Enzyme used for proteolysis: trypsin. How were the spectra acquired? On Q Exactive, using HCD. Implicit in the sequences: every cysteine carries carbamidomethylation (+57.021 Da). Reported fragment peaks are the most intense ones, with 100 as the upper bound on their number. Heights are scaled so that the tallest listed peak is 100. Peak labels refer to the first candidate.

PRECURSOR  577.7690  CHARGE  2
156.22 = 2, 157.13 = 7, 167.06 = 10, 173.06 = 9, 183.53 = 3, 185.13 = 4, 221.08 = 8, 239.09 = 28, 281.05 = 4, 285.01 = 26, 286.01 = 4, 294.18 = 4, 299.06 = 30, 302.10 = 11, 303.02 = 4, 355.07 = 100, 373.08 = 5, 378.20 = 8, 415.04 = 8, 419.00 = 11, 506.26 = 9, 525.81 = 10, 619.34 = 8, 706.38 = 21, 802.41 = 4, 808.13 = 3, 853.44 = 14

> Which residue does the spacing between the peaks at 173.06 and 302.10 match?
The interval measures 129.04 and matches glutamate (E), residue mass 129.04.

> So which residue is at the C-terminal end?
Lysine, i.e. K.

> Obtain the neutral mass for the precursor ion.
With 1.00728 as the proton mass, (m/z − 1.00728) × 2 = 1153.523 Da.

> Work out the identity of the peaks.
y7 = 706.38, y8 = 853.44, b3 = 302.10, b2 = 173.06, y5 = 506.26, y6 = 619.34, y4 = 378.20

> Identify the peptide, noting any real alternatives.
1. GDEFSLQGSSK 99%

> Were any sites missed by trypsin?
None were missed.

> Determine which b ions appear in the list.
b2 and b3.